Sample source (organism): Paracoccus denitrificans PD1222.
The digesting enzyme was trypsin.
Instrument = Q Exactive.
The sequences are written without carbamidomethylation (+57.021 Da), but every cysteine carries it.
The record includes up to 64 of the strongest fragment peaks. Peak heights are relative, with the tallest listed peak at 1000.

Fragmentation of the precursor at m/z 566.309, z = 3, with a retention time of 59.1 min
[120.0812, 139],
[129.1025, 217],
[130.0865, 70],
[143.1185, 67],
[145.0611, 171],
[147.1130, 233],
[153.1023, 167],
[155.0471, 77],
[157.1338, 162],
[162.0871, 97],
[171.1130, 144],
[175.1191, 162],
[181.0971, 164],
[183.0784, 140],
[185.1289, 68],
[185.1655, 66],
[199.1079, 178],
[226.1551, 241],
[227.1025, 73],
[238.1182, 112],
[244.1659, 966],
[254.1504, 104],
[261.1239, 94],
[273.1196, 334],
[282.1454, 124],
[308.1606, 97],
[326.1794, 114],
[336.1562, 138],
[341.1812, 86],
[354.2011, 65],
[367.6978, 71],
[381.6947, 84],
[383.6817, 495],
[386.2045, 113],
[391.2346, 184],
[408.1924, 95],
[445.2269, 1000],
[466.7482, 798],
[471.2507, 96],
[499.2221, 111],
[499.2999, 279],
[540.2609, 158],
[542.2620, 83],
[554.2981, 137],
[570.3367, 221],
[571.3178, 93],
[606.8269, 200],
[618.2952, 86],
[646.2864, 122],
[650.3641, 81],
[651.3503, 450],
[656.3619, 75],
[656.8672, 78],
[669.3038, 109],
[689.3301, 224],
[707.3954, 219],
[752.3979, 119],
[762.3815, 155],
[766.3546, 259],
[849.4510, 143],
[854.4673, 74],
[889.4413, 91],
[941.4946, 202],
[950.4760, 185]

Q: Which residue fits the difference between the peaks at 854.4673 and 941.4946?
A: The separation is 87.0273, consistent with serine (S) at residue mass 87.0320.

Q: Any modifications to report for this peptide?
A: No modifications to list.

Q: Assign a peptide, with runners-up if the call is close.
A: SGQLVATVSFHAPVQR (99%)

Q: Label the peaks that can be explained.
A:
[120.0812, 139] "imm(F)",
[129.1025, 217] "?",
[130.0865, 70] "?",
[143.1185, 67] "?",
[145.0611, 171] "b2+",
[147.1130, 233] "?",
[153.1023, 167] "?",
[155.0471, 77] "?",
[157.1338, 162] "?",
[162.0871, 97] "?",
[171.1130, 144] "?",
[175.1191, 162] "y1+",
[181.0971, 164] "?",
[183.0784, 140] "?",
[185.1289, 68] "?",
[185.1655, 66] "?",
[199.1079, 178] "?",
[226.1551, 241] "?",
[227.1025, 73] "?",
[238.1182, 112] "?",
[244.1659, 966] "?",
[254.1504, 104] "?",
[261.1239, 94] "?",
[273.1196, 334] "b3+",
[282.1454, 124] "?",
[308.1606, 97] "?",
[326.1794, 114] "?",
[336.1562, 138] "?",
[341.1812, 86] "?",
[354.2011, 65] "y6++",
[367.6978, 71] "?",
[381.6947, 84] "?",
[383.6817, 495] "?",
[386.2045, 113] "b4+",
[391.2346, 184] "?",
[408.1924, 95] "?",
[445.2269, 1000] "?",
[466.7482, 798] "?",
[471.2507, 96] "y8++",
[499.2221, 111] "?",
[499.2999, 279] "y4+",
[540.2609, 158] "?",
[542.2620, 83] "?",
[554.2981, 137] "?",
[570.3367, 221] "y5+",
[571.3178, 93] "?",
[606.8269, 200] "y11++",
[618.2952, 86] "?",
[646.2864, 122] "?",
[650.3641, 81] "?",
[651.3503, 450] "?",
[656.3619, 75] "y12++",
[656.8672, 78] "y12++ iso1",
[669.3038, 109] "?",
[689.3301, 224] "?",
[707.3954, 219] "y6+",
[752.3979, 119] "?",
[762.3815, 155] "?",
[766.3546, 259] "?",
[849.4510, 143] "?",
[854.4673, 74] "y7+",
[889.4413, 91] "?",
[941.4946, 202] "y8+",
[950.4760, 185] "?"

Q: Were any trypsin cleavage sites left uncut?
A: None were missed.

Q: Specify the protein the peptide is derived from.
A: Transcriptional regulator, IclR family (Pden_4280, A1BA00), residues 215 to 230.

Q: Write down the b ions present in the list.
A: b2, b3 and b4.